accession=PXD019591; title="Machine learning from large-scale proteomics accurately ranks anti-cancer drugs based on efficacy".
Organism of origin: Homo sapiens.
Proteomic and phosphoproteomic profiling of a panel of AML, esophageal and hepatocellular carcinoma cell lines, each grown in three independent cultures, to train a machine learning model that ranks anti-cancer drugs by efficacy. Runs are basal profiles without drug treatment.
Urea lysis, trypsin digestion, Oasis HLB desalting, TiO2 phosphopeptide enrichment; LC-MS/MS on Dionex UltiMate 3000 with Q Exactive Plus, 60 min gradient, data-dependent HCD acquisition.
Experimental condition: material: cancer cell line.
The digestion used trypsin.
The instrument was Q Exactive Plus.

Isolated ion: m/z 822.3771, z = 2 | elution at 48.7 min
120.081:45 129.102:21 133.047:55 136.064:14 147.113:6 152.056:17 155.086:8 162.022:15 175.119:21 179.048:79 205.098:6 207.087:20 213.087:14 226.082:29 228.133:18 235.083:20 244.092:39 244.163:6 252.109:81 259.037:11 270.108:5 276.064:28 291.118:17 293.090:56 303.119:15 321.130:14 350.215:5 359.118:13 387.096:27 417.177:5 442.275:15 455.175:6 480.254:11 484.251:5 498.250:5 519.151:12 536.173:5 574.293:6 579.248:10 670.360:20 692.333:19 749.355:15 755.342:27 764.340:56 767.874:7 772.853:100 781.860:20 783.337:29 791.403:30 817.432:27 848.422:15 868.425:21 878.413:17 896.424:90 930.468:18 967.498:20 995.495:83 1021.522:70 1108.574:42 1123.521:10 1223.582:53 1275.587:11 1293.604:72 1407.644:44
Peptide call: FGPDTQHLVLNENC(cam)
ID confidence: 99%
Other contenders: none in contention
Modifications: carbamidomethylation on C14 | Molecular formula: C70H106N20O24S | Monoisotopic mass: 1642.7410 Da | Precursor mass error: -0.8 ppm | Intensity explained: 36% | Backbone bonds with an ion: 8 of 13 | Protein match: Zinc phosphodiesterase ELAC protein 2 (ELAC2, Q9BQ52) | Order not shown by the fragments: F1-G2, P3-D4, T5-H7, N11-E12
Assigned peaks: 896.424 (b8), 995.495 (b9), 179.048 (y1), 293.090 (y2), 120.081 (F immonium), 1108.574 (b10), 783.337 (b7), 276.064 (y2-NH3), 755.342 (a7), 868.425 (a8), 967.498 (a9), 692.333 (internal PDTQHL), 878.413 (b8-H2O), 519.151 (y4-NH3), 480.254 (internal TQHL), 579.248 (internal PDTQH), 205.098 (b2), 536.173 (y4), 270.108 (internal GPD), 498.250 (b9(2+)), 350.215 (internal HLV), 417.177 (b4)